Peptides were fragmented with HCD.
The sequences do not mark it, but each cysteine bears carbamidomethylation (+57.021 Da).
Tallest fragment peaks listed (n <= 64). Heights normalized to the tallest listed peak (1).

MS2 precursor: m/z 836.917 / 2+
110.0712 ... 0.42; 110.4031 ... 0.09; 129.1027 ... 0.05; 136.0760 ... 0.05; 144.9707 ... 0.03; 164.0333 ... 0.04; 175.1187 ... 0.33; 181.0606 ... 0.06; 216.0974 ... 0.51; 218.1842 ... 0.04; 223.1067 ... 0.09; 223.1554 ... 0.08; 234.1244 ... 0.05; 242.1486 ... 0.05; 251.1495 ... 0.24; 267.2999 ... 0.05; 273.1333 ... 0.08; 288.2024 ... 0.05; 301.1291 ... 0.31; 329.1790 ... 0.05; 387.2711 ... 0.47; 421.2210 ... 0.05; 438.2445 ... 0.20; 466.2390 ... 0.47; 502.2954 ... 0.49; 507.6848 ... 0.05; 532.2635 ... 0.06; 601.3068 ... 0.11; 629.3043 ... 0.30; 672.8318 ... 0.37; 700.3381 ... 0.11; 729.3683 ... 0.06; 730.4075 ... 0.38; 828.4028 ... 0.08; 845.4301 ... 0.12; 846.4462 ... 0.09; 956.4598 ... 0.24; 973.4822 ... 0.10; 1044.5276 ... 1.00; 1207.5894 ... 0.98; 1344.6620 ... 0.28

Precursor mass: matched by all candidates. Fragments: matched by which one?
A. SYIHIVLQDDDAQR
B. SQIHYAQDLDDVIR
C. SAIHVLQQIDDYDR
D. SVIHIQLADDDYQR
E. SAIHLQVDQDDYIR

(B)

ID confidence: confident
Peak assignments:
- immonium H, 110.0712
- immonium Y, 136.0760
- y(1)+, 175.1187
- b(2)+, 216.0974
- int(IH-CO), 223.1554
- int(QI), 242.1486
- int(IH), 251.1495
- int(HY-CO), 273.1333
- y(2)+, 288.2024
- int(HY), 301.1291
- b(3)+, 329.1790
- y(3)+, 387.2711
- a(4)+, 438.2445
- b(4)+, 466.2390
- y(4)+, 502.2954
- a(5)+, 601.3068
- b(5)+, 629.3043
- y(11)++, 672.8318
- b(6)+, 700.3381
- y(12)++, 729.3683
- y(6)+, 730.4075
- b(7)+, 828.4028
- y(7)+, 845.4301
- y(8)-NH3+, 956.4598
- y(8)+, 973.4822
- y(9)+, 1044.5276
- y(10)+, 1207.5894
- y(11)+, 1344.6620